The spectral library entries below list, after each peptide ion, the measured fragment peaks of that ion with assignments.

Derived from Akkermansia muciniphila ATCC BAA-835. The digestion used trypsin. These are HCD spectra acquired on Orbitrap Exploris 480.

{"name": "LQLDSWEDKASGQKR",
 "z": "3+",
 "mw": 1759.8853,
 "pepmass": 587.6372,
 "x": [120.081, 129.102, 131.118, 136.075, 159.091, 175.119, 197.129, 208.096, 214.155, 215.139, 225.123, 229.118, 242.150, 246.123, 274.119, 316.152, 355.235, 387.733, 445.247, 474.240, 488.295, 500.762, 507.617, 509.767, 518.188, 543.938, 544.270, 575.326, 575.955, 576.306, 578.784, 602.807, 637.313, 646.331, 646.824, 647.352, 687.354, 688.355, 694.834, 695.322, 703.836, 744.373, 745.378, 746.399, 751.373, 751.872, 760.379, 772.419, 774.461, 775.479, 806.892, 815.403, 815.895, 824.408, 852.399, 874.424, 889.485, 908.439, 945.438, 946.456, 947.461, 982.557, 1018.529, 1345.635],
 "relInt": [0.04, 0.10, 0.25, 0.10, 0.05, 0.09, 0.03, 0.03, 0.04, 0.02, 0.11, 0.02, 0.31, 0.02, 0.02, 0.02, 0.02, 0.04, 0.04, 0.07, 0.04, 0.02, 0.03, 0.05, 0.02, 0.09, 0.14, 0.13, 0.03, 0.04, 0.02, 0.10, 0.02, 0.39, 0.17, 0.05, 0.02, 0.02, 0.03, 0.04, 0.35, 0.06, 0.06, 0.03, 0.08, 0.08, 1.00, 0.02, 0.11, 0.03, 0.03, 0.06, 0.32, 0.12, 0.02, 0.02, 0.12, 0.02, 0.02, 0.02, 0.03, 0.02, 0.10, 0.02],
 "ann": ["", "", "", "", "Imm-W", "y1", "", "", "a2", "", "b2-17", "internal LD", "b2", "internal SW-28", "internal SW", "internal LDS", "b3", "y7^2", "y8^2", "", "y4", "y9-18^2", "", "y9^2", "internal DSWE", "", "", "y5", "", "", "", "y10^2", "b11^2", "", "", "", "", "", "y12-18^2", "y12-17^2", "y12^2", "", "", "", "y13-18^2", "y13-17^2", "y13^2", "", "y7", "", "", "y14-18^2", "y14-17^2", "y14^2", "", "", "y8", "", "", "", "", "", "y9", ""]}
ID confidence: confident, 99%

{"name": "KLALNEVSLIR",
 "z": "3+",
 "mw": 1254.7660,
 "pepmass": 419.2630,
 "x": [102.055, 120.081, 129.102, 143.118, 158.093, 171.113, 175.119, 186.092, 195.130, 201.125, 204.102, 205.099, 215.140, 231.113, 232.142, 244.091, 249.123, 249.154, 252.173, 259.108, 259.142, 271.177, 276.167, 277.129, 278.122, 288.136, 288.203, 313.224, 316.128, 335.142, 353.216, 354.218, 359.212, 371.240, 372.234, 373.229, 389.251, 400.731, 401.222, 401.287, 402.222, 402.283, 426.305, 428.209, 429.217, 430.216, 488.319, 502.334, 503.337, 523.324, 540.352, 541.346, 542.337, 543.330, 559.356, 559.467, 560.273, 560.359, 587.385, 641.394, 652.369, 669.392, 707.428, 716.445],
 "relInt": [0.10, 0.22, 0.01, 0.16, 0.02, 0.05, 0.19, 0.03, 0.02, 0.01, 0.02, 0.02, 0.02, 0.36, 0.02, 0.02, 0.34, 0.02, 0.02, 0.17, 0.05, 0.02, 0.35, 0.01, 0.02, 0.03, 0.04, 0.03, 0.02, 0.02, 0.01, 0.02, 0.01, 0.04, 0.04, 0.02, 0.85, 0.03, 0.08, 0.03, 0.09, 0.02, 0.02, 0.02, 0.03, 0.04, 0.44, 0.08, 0.14, 0.04, 0.03, 0.02, 0.02, 0.02, 0.50, 0.02, 0.02, 1.00, 0.05, 0.02, 0.04, 0.11, 0.08, 0.02],
 "ann": ["Imm-E", "", "", "", "y1-17", "", "y1", "", "", "", "", "", "", "", "", "", "", "", "", "", "", "y2-17", "", "", "", "", "y2", "b3", "", "", "", "", "", "", "", "", "", "", "", "y3", "", "", "b4", "", "", "", "y4", "", "", "b5-17", "b5", "", "", "", "", "", "", "", "y5", "a6", "b6-17", "b6", "", ""]}
ID confidence: confident, 99%